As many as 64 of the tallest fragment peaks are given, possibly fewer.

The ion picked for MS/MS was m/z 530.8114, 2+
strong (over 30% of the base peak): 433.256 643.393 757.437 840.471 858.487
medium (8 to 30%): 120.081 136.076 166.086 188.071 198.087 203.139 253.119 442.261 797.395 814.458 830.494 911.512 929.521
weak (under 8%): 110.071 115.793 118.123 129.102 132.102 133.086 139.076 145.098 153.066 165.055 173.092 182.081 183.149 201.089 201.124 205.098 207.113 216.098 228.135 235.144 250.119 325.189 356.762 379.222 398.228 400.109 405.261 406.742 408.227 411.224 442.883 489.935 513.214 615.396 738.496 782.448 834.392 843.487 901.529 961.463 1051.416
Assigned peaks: 132.10: y1, 203.14: y2, 433.26: b3, 643.39: b5, 757.44: b6, 379.22: b6 2+, 858.49: b7, 929.52: b8, 840.47: b7-H2O, 911.51: b8-H2O, 405.26: a3, 615.40: a5, 830.49: a7, 901.53: a8, 145.10: internal TA-CO, 173.09: internal TA, 198.09: internal NT-H2O, 216.10: internal NT, 228.14: internal LN, 325.19: internal PLN, 136.08: immonium Y
Interpretation: RYLPLNTAL
Match confidence: 0.99
Modifications: none
Formula: C49H81N13O13
Mass error: +0.5 ppm
Explained intensity: 68%
Bond coverage: 5 of 8
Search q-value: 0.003
Taxon: Homo sapiens
Measured neutral mass: 1059.608 Da
Order taken from the database: R1-L3, P4-L5

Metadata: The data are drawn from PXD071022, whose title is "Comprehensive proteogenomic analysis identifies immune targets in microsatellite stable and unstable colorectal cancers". The material is from Homo sapiens. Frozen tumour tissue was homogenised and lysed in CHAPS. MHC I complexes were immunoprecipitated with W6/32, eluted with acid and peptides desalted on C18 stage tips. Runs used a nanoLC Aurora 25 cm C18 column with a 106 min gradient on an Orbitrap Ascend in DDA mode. Digestion protocol: none (no protease). Acquisition instrument: Orbitrap Ascend.